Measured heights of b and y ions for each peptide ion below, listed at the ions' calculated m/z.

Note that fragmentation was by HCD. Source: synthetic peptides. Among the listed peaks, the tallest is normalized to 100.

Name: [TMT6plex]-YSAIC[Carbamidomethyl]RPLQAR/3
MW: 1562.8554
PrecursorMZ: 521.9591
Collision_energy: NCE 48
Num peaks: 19
175.119 100 y(1)
246.156 15 y(2)
292.679 4 y(5)^2
370.730 2 y(6)^2
374.215 18 y(3)
393.234 38 b(1)
480.266 89 b(2)
487.299 17 y(4)
490.763 11 b(6)^2
539.289 3 b(7)^2
542.806 1 y(9)^2
551.303 96 b(3)
584.352 84 y(5)
586.322 6 y(10)^2
595.831 4 b(8)^2
659.861 2 b(9)^2
664.387 26 b(4)
740.453 3 y(6)
824.417 6 b(5)

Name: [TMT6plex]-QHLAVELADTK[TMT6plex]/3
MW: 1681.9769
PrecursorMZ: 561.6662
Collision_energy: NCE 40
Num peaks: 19
248.147 24 b(2)^2
304.690 56 b(3)^2
340.208 100 b(4)^2
358.229 13 b(1)
376.276 29 y(1)
389.742 24 b(5)^2
454.264 28 b(6)^2
477.323 47 y(2)
495.288 71 b(2)
510.806 2 b(7)^2
592.350 31 y(3)
608.372 16 b(3)
663.387 35 y(4)
679.409 23 b(4)
776.472 11 y(5)
778.477 8 b(5)
905.514 6 y(6)
907.520 7 b(6)
1004.583 2 y(7)

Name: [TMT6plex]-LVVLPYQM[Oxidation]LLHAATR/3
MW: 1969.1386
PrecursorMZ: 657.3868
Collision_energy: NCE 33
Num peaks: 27
175.119 6 y(1)
276.167 3 y(2)
278.154 18 y(5)^2
334.696 4 y(6)^2
343.254 7 b(1)
347.204 8 y(3)
391.238 4 y(7)^2
418.241 21 y(4)
442.323 16 b(2)
464.755 4 y(8)^2
528.785 2 y(9)^2
541.391 45 b(3)
555.300 40 y(5)
654.475 100 b(4)
658.843 9 y(11)^2
668.384 27 y(6)
715.385 2 y(12)^2
751.528 2 b(5)
776.960 1 b(11)^2
781.468 17 y(7)
914.591 14 b(6)
928.503 7 y(8)
1042.650 4 b(7)
1056.562 4 y(9)
1189.685 1 b(8)
1219.625 2 y(10)
1316.678 3 y(11)

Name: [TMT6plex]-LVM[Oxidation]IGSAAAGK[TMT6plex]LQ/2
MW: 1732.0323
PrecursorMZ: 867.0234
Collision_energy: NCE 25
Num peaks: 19
343.254 62 b(1)
442.323 62 b(2)
589.358 38 b(3)
674.440 25 y(4)
702.442 62 b(4)
737.447 75 b(11)^2
745.477 25 y(5)
793.989 100 b(12)^2
816.514 38 y(6)
846.496 25 b(6)
887.551 12 y(7)
917.533 12 b(7)
974.583 12 y(8)
988.570 12 b(8)
1031.605 75 y(9)
1059.607 25 b(9)
1144.689 25 y(10)
1291.724 38 y(11)
1390.793 12 y(12)

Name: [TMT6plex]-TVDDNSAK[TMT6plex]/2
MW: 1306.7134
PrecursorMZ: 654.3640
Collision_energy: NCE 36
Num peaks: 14
331.218 56 b(1)
376.276 51 y(1)
430.286 37 b(2)
447.313 30 y(2)
534.345 23 y(3)
545.313 82 b(3)
648.388 90 y(4)
660.340 100 b(4)
763.415 72 y(5)
774.383 19 b(5)
861.415 31 b(6)
878.442 45 y(6)
932.452 24 b(7)
977.510 42 y(7)

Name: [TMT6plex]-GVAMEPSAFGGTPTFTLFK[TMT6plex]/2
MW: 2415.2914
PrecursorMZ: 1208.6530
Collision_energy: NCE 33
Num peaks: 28
287.192 7 b(1)
376.276 30 y(1)
386.260 22 b(2)
457.297 29 b(3)
523.344 24 y(2)
588.338 32 b(4)
636.428 12 y(3)
717.380 100 b(5)
737.476 14 y(4)
814.433 4 b(6)
850.466 4 y(14)^2
884.544 6 y(5)
901.465 7 b(7)
972.502 14 b(8)
985.592 2 y(6)
1082.645 32 y(7)
1119.571 12 b(9)
1176.592 6 b(10)
1183.692 3 y(8)
1233.614 5 b(11)
1240.714 5 y(9)
1297.735 12 y(10)
1334.661 12 b(12)
1444.804 6 y(11)
1515.841 2 y(12)
1532.762 1 b(14)
1699.926 15 y(14)
1828.968 1 y(15)

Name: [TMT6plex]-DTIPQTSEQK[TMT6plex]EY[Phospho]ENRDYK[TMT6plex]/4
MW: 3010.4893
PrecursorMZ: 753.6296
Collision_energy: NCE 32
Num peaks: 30
345.197 22 b(1)
376.276 16 y(1)
405.737 10 y(4)^2
446.245 17 b(2)
462.759 100 y(5)^2
539.339 42 y(2)
559.329 90 b(3)
594.966 15 y(9)^3
637.652 23 y(10)^3
648.795 40 y(7)^2
654.366 18 y(3)
680.666 6 y(11)^3
709.677 18 y(12)^3
713.316 15 y(8)^2
743.359 40 y(13)^3
784.440 14 b(5)
786.717 26 b(15)^3
793.943 14 b(10)^2
818.397 66 y(15)^3
825.060 49 b(16)^3
856.091 7 y(16)^3
858.464 23 b(11)^2
879.414 7 b(17)^3
889.774 14 y(17)^3
891.945 9 y(9)^2
1044.501 29 b(13)^2
1064.012 7 y(12)^2
1101.562 10 b(8)
1114.536 6 y(13)^2
1227.091 7 y(15)^2

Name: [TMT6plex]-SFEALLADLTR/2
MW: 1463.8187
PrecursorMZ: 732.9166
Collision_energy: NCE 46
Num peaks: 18
175.119 81 y(1)
276.167 14 y(2)
317.202 36 b(1)
389.251 84 y(3)
464.271 20 b(2)
504.278 8 y(4)
575.315 9 y(5)
593.313 78 b(3)
664.350 100 b(4)
688.399 7 y(6)
777.434 58 b(5)
801.483 5 y(7)
872.520 12 y(8)
890.518 10 b(6)
961.556 2 b(7)
1001.563 3 y(9)
1076.583 9 b(8)
1148.631 3 y(10)

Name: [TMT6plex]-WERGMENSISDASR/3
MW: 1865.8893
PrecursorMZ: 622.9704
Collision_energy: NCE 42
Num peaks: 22
175.119 78 y(1)
262.151 7 y(2)
333.188 100 y(3)
351.200 8 b(3)^2
379.711 4 b(4)^2
416.250 13 b(1)
445.231 3 b(5)^2
448.215 9 y(4)
509.753 16 b(6)^2
535.247 34 y(5)
545.292 16 b(2)
566.774 18 b(7)^2
610.290 31 b(8)^2
648.331 14 y(6)
661.810 3 y(12)^2
666.832 8 b(9)^2
710.348 4 b(10)^2
735.363 13 y(7)
767.862 32 b(11)^2
849.406 12 y(8)
978.449 6 y(9)
1166.511 9 y(11)

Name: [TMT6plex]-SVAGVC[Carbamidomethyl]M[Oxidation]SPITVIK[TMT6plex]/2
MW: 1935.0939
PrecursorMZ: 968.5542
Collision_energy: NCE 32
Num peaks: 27
317.202 35 b(1)
376.276 100 y(1)
416.271 54 b(2)
487.308 55 b(3)
489.360 59 y(2)
544.329 50 b(4)
588.428 30 y(3)
643.398 68 b(5)
647.359 1 y(9)^2
689.476 40 y(4)
802.560 4 y(5)
803.428 34 b(6)
810.457 1 y(13)^2
899.613 68 y(6)
950.464 13 b(7)
986.645 28 y(7)
1037.496 23 b(8)
1133.680 4 y(8)
1247.633 7 b(10)
1293.711 12 y(9)
1348.680 6 b(11)
1392.779 2 y(10)
1447.749 6 b(12)
1449.801 8 y(11)
1520.838 6 y(12)
1560.833 7 b(13)
1619.906 2 y(13)

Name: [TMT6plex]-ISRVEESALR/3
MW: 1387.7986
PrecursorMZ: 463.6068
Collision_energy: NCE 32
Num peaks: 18
175.119 77 y(1)
288.203 6 y(2)
293.697 25 b(3)^2
343.254 12 b(1)
359.240 10 y(3)
407.753 21 b(5)^2
430.286 7 b(2)
446.272 45 y(4)
472.274 17 b(6)^2
480.267 1 y(8)^2
515.790 35 b(7)^2
523.783 15 y(9)^2
551.309 100 b(8)^2
575.315 43 y(5)
607.851 57 b(9)^2
704.357 26 y(6)
803.426 15 y(7)
1101.610 7 b(8)